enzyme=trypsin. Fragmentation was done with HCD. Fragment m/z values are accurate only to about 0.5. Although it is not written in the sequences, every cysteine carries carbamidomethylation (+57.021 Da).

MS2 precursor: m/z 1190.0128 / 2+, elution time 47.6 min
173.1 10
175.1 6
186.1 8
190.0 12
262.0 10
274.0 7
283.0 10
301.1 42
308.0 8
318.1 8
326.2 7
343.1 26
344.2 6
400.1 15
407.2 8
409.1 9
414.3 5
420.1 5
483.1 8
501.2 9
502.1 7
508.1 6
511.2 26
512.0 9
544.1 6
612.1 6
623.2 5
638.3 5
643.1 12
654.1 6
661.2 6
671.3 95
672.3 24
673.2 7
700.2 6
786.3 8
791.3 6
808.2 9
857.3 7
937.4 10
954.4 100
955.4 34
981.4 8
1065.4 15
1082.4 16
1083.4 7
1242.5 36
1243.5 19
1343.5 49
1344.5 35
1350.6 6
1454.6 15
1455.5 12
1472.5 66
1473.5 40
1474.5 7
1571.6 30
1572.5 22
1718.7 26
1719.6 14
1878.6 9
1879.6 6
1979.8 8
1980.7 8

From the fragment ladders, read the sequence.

A precursor at m/z 1190.0128 with charge 2+ means a neutral mass of 2378.011 Da.

y fragments, read from the C-terminus, starting with one water and one proton (19.018):
y1 175.1: +156.1 = R
y3 343.1: +168.0 = possibly A + P
y4 414.3: +71.2 = A
y5 511.2: +96.9 = P
y6 671.3: +160.1 = C(+57.02)
y7 786.3: +115.0 = D
y8 857.3: +71.0 = A
y9 954.4: +97.1 = P
y10 1082.4: +128.0 = K/Q
y11 1242.5: +160.1 = C(+57.02)
y12 1343.5: +101.0 = T
y13 1472.5: +129.0 = E
y14 1571.6: +99.1 = V
y15 1718.7: +147.1 = F
y16 1878.6: +159.9 = C(+57.02)
y17 1979.8: +101.2 = T
Remaining mass between the last y ion and MH+: 399.2 = unidentified residues

b ladder (N-terminus first), start = proton (1.007):
b2 173.1: +172.1 = possibly A + T, or D + G
b3 301.1: +128.0 = K/Q
b4 400.1: +99.0 = V
b5 501.2: +101.1 = T
b6 661.2: +160.0 = C(+57.02)
b7 808.2: +147.0 = F

The steps fix <gap 172.1>(K/Q)VTCFVETC(K/Q)PADCPA<gap 168.0>R, where a mass stands for residues that they leave open.

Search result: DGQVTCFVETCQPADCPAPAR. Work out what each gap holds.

DG accounts for the 172.1 gap (calc. 172.048).
PA accounts for the 168.0 gap (calc. 168.090).
Its calculated mass is 2378.009 Da, and the precursor gives 2378.011.

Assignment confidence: 0.99
Identified fragments: 175.1: y1, 343.1: y3, 414.3: y4, 511.2: y5, 671.3: y6, 786.3: y7, 857.3: y8, 954.4: y9, 1082.4: y10, 1242.5: y11, 1343.5: y12, 1472.5: y13, 1571.6: y14, 1718.7: y15, 1878.6: y16, 1979.8: y17, 173.1: b2, 301.1: b3, 400.1: b4, 501.2: b5, 661.2: b6, 808.2: b7, 326.2: y3-NH3, 654.1: y6-NH3, 937.4: y9-NH3, 1065.4: y10-NH3, 1454.6: y13-H2O, 981.4: y17-H2O++, 283.0: b3-H2O, 483.1: b5-H2O, 643.1: b6-H2O, 791.3: b7-NH3, 955.4: y9 isotope, 1083.4: y10 isotope, 1243.5: y11 isotope, 1344.5: y12 isotope, 1455.5: y13-H2O isotope, 1473.5: y13 isotope, 1572.5: y14 isotope, 1719.6: y15 isotope, 1879.6: y16 isotope, 1980.7: y17 isotope